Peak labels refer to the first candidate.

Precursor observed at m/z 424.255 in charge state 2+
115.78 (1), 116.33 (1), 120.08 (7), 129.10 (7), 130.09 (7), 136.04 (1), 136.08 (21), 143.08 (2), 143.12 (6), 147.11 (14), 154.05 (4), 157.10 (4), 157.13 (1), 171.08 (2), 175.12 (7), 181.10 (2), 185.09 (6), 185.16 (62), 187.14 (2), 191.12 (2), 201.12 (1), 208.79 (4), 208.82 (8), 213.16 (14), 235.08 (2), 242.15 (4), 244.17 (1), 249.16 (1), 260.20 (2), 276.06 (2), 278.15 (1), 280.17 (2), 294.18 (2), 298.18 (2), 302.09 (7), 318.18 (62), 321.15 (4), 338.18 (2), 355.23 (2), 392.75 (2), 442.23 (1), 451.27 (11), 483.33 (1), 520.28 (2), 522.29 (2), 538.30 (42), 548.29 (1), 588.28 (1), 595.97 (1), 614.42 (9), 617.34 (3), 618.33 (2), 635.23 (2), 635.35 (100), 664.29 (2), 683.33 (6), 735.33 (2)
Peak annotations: 175.12 = y1 +R, 338.18 = y2 +Y, 451.27 = y3 +L, 538.30 = y4 +S, 635.35 = y5 +P, 318.18 = y5(2+), 213.16 = b2 +VI, 321.15 = y2-NH3, 520.28 = y4-H2O, 617.34 = y5-H2O, 618.33 = y5-NH3, 185.16 = a2, 157.10 = internal-PS-CO, 185.09 = internal-PS, 201.12 = internal-SL, 280.17 = internal-IPS-H2O, 298.18 = internal-IPS, 136.08 = imm. Y
Sequence: VIPSLYR
Probability: 99%
Mods: none
Chemical formula: C40H66N10O10
Cleavages seen: 5 of 6
Protein match: Septation ring formation regulator EzrA (ezrA, A0A3Q8C978)
Location: 215-221
Order not fixed by the main ion series: V1-I2

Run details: Conditions of this sample: organism: Liquorilactobacillus hordei; strain: TMW 1.1822; material: whole culture cells; treatment: none (single culture); time: 10 hour; medium: water kefir medium. Protease for the digest: trypsin. The fragmentation method was HCD, and the measurements were made on Q Exactive HF.